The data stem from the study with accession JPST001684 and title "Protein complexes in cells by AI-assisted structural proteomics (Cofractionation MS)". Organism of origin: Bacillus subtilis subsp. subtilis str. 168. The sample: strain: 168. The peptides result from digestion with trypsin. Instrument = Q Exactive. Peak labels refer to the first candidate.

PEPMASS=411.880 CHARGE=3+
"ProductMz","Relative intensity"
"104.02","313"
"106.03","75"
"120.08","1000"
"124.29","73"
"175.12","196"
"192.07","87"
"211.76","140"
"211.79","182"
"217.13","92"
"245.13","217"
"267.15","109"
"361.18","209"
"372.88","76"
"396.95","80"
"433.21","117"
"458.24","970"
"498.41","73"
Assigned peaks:
175.12	y1
361.18	y3
458.24	y4
433.21	b4
217.13	PF-CO internal
245.13	PF internal
120.08	imm(F)
Proposed peptide: FVADPFVPGER, 0.90
Calculated monoisotopic mass: 1232.6190 Da
Backbone bonds with an ion: 4 of 10
Precursor neutral mass: 1232.618 Da